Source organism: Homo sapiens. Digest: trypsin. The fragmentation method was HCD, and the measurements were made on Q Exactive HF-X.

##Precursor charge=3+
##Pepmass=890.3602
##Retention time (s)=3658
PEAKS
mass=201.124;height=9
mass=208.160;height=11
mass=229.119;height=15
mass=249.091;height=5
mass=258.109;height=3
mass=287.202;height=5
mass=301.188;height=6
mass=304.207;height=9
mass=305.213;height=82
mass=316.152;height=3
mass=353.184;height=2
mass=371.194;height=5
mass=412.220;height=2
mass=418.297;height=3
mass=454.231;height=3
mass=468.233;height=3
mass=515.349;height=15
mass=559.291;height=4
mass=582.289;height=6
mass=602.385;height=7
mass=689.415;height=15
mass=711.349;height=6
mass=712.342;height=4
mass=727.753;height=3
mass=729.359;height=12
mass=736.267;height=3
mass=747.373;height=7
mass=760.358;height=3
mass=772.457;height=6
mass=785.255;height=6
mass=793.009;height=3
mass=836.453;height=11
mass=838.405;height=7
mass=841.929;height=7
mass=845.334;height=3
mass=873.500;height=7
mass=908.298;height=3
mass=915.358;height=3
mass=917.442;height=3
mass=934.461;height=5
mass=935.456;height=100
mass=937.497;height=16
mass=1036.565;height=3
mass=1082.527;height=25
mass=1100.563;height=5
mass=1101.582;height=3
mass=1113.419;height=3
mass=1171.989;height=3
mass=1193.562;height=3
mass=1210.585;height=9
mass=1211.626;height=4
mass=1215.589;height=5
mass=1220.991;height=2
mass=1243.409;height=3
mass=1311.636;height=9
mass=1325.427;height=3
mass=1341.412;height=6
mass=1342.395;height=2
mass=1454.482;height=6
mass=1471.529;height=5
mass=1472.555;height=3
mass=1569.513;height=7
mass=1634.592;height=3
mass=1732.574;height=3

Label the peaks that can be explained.
a2 201.124; y2 208.160; b2 229.119; int TM(ox) 249.091; y3-H2O 287.202; y3 305.213; b3 316.152; y4 418.297; y5 515.349; y6 602.385; y7 689.415; b12^2 727.753; b13-H3PO4^2 736.267; y8-CH4SO 772.457; b13^2 785.255; y8 836.453; y9-CH4SO 873.500; b15-H2O^2 908.298; b8 915.358; y9 937.497; y10-CH4SO 1036.565; y10 1100.563; b10-H3PO4 1113.419; y21-H3PO4^2 1171.989; y11 1215.589; y21^2 1220.991; b11 1325.427; b12 1454.482; b13-H3PO4 1471.529; b13 1569.513; b14-H3PO4 1634.592; b14 1732.574

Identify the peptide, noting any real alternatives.
LDSSEMDHS(ph)ENEDYTM(ox)SSPLPGK(+4)
P(correct): 85%
Other candidates: LDSS(ph)EMDHSENEDYTM(ox)SSPLPGK(+4) (10%)

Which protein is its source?
Sister chromatid cohesion protein PDS5 homolog B (PDS5B, Q9NTI5), residues 1174 to 1196.

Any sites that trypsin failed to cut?
None present.